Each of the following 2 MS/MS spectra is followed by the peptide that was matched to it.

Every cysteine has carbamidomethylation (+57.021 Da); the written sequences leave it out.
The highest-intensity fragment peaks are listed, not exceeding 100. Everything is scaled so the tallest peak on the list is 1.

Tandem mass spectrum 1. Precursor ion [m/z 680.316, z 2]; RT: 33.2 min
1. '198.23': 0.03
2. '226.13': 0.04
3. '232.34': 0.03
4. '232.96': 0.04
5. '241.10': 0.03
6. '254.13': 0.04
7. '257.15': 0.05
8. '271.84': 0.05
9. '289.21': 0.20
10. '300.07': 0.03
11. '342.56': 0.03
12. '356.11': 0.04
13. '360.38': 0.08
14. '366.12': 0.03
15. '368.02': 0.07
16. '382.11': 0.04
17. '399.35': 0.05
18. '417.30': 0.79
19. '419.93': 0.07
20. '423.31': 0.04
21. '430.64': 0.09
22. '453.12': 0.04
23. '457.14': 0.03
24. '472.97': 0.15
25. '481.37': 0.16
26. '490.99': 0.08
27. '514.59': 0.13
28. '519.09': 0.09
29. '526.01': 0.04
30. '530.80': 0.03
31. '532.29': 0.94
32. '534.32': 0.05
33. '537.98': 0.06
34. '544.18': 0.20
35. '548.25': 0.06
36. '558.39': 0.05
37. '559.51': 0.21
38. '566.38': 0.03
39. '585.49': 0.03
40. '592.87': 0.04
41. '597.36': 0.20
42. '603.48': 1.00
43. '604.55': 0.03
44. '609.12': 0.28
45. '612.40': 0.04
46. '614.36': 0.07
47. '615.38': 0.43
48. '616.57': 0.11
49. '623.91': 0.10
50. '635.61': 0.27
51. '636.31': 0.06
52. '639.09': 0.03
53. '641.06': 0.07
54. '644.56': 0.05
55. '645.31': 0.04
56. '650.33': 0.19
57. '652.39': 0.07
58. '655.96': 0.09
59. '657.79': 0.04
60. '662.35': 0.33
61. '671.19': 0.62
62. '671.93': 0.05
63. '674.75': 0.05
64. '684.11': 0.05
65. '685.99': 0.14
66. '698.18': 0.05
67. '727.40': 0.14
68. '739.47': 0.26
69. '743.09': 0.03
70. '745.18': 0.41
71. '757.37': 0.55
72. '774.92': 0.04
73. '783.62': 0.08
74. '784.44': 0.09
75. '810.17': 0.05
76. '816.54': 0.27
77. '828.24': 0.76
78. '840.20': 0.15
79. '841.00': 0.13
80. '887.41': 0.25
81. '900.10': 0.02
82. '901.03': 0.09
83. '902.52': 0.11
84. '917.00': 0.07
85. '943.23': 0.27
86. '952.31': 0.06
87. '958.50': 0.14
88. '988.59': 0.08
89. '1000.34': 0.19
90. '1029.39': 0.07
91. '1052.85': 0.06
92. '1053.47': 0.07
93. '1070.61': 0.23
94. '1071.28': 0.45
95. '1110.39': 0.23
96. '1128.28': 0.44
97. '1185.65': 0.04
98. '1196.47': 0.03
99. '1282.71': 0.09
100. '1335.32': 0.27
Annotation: {"289.21": "y3", "360.38": "y4", "417.30": "y5", "532.29": "y6", "603.48": "y7", "745.18": "y9", "816.54": "y10", "887.41": "y11", "958.50": "y12", "1029.39": "y13", "472.97": "b6", "544.18": "b7", "615.38": "b8", "757.37": "b10", "828.24": "b11", "943.23": "b12", "1000.34": "b13", "1071.28": "b14", "1128.28": "b15", "1185.65": "b16", "727.40": "y9-18", "597.36": "b8-18", "1053.47": "b14-18", "1110.39": "b15-18", "671.19": "p-18^2+", "604.55": "y7 iso1", "616.57": "b8 iso1"}
Top hit: GSDAAAAAAAADGAGGR
Match confidence: 99%

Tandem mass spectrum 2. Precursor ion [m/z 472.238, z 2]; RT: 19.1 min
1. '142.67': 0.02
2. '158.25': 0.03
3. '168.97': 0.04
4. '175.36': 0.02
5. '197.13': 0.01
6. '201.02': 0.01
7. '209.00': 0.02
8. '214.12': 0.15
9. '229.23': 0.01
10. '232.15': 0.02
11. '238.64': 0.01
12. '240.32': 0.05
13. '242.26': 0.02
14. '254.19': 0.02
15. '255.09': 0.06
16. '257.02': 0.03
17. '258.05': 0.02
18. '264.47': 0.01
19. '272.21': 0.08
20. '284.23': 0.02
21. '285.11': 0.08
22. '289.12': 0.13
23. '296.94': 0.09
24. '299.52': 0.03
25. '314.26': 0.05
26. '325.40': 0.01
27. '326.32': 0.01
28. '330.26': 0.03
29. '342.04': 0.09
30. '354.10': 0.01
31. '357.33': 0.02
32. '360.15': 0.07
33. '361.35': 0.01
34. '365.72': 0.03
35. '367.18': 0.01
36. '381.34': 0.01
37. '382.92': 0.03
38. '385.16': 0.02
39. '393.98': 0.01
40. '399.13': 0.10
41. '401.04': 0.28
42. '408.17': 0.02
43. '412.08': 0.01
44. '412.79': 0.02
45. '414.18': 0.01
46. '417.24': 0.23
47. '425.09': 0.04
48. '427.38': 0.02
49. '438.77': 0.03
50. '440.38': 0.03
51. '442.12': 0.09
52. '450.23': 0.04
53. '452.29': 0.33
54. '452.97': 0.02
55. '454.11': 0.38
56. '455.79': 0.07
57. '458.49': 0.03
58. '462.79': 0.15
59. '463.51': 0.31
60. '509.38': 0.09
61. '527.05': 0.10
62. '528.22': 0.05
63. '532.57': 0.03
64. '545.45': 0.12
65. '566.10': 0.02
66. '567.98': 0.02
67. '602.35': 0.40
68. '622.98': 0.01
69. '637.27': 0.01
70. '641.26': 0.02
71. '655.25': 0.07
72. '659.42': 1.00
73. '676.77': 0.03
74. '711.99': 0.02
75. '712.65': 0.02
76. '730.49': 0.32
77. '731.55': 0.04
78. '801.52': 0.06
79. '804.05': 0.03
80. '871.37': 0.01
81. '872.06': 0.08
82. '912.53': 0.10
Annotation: {"289.12": "y3", "360.15": "y4", "417.24": "y5", "545.45": "y7", "602.35": "y8", "659.42": "y9", "330.26": "y9^2+", "730.49": "y10", "365.72": "y10^2+", "801.52": "y11", "401.04": "y11^2+", "214.12": "b3", "285.11": "b4", "342.04": "b5", "527.05": "b8", "655.25": "b10", "272.21": "y3-17", "452.29": "b7-18", "509.38": "b8-18", "257.02": "a4", "314.26": "a5", "442.12": "a7", "399.13": "b6 or y5-18", "463.51": "p-18^2+", "731.55": "y10 iso1"}
Top hit: AAAAGGAGGAGGR
Match confidence: 99%

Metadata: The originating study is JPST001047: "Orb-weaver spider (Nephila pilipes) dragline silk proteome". In terms of species, the sample is from Nephila pilipes. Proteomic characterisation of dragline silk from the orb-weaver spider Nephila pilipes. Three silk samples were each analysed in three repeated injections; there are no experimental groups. Sample details: material: dragline silk. Proteolytic enzyme: trypsin. Tandem mass spectra were obtained on LTQ Orbitrap. Fragment masses are of low resolution, good to about 0.5 m/z.